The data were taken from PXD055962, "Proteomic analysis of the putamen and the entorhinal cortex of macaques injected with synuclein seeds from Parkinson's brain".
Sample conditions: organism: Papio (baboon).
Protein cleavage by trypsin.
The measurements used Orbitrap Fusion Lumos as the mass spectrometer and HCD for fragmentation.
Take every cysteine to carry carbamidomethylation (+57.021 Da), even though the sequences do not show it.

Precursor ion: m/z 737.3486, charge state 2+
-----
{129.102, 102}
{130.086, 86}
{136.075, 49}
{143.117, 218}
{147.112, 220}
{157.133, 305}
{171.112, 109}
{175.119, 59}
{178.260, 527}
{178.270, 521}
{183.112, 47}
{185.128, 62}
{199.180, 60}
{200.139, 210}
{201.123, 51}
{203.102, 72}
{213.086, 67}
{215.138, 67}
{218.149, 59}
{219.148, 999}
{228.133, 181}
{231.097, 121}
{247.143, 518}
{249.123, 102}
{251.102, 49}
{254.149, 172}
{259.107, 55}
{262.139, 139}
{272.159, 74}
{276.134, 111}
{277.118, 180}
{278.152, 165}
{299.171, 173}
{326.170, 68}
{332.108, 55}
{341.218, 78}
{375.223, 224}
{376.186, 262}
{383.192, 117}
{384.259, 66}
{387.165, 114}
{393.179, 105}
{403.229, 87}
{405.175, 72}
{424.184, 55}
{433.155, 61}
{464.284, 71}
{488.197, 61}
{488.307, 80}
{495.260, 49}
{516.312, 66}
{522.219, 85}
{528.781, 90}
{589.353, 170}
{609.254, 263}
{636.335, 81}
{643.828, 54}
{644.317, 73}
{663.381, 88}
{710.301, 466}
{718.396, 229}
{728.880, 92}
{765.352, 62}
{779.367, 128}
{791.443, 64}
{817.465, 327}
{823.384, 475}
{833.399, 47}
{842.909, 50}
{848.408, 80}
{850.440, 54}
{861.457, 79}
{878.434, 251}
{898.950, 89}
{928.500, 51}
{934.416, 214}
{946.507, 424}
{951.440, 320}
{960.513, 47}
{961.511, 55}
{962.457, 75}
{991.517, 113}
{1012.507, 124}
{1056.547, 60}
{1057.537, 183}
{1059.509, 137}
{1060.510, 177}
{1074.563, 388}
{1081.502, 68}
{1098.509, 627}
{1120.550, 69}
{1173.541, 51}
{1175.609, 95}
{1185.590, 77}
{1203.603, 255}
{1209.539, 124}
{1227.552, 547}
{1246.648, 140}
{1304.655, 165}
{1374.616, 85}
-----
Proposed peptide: VFEFQLTSEDMK
Confidence: 99%
Theoretical neutral mass: 1472.6857 Da
Precursor mass error: -2.1 ppm
Bonds covered: 11 of 11
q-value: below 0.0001
Assignments: 147.112 y1 | 278.152 y2 | 393.179 y3 | 522.219 y4 | 609.254 y5 | 710.301 y6 | 823.384 y7 | 951.440 y8 | 1098.509 y9 | 1227.552 y10 | 1374.616 y11 | 247.143 b2 | 376.186 b3 | 129.102 y1-H2O | 130.086 y1-NH3 | 934.416 y8-NH3 | 1209.539 y10-H2O | 848.408 b7-NH3 | 219.148 a2 | 332.108 int. SED | 387.165 int. EFQ-H2O | 405.175 int. EFQ | 424.184 int. FEF | 433.155 int. TSED
Further peaks fit a co-eluting peptide: LGEHNIDVLEGNEQFINAAK (3+, m/z 737.70): 171.112 b2 | 218.149 y2 | 403.229 y4 | 516.312 y5 | 663.381 y6 | 779.367 b7 | 791.443 y7 | 878.434 b8 | 991.517 b9